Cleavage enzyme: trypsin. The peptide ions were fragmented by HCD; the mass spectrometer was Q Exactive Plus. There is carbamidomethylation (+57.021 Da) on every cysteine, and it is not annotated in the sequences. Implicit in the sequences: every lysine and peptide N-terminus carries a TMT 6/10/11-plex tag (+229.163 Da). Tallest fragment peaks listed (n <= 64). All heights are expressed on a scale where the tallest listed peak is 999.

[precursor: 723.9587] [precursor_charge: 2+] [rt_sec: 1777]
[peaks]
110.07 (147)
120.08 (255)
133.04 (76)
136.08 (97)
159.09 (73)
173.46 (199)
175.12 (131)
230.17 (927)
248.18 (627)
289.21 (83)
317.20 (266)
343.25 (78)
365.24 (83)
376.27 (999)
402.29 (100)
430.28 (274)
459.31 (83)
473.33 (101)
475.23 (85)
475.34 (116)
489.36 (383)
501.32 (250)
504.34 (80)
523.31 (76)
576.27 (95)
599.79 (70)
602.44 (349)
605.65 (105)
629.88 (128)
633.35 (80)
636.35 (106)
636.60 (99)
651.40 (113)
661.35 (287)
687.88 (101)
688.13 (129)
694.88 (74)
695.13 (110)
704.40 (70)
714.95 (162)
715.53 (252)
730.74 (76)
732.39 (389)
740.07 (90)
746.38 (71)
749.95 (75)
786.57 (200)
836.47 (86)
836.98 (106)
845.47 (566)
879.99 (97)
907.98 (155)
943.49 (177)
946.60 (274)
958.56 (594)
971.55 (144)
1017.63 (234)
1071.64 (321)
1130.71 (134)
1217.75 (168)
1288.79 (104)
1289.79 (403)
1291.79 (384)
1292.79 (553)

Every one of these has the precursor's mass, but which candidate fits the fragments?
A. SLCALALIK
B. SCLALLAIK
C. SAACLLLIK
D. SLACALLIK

D fits best. Ion types: b and y; matched: 12 for A, 8 for B, 10 for C and 16 for D.

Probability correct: 0.99
Peak identities:
* 133.04 = immonium C(cam)
* 230.17 = intact tag
* 289.21 = a1
* 317.20 = b1
* 376.27 = y1
* 402.29 = a2
* 430.28 = b2
* 473.33 = a3
* 489.36 = y2
* 501.32 = b3
* 602.44 = y3
* 633.35 = a4
* 661.35 = b4
* 704.40 = a5
* 714.95 = p-18^2+
* 715.53 = y4
* 732.39 = b5
* 786.57 = y5
* 845.47 = b6
* 946.60 = y6
* 958.56 = b7
* 1017.63 = y7
* 1071.64 = b8
* 1130.71 = y8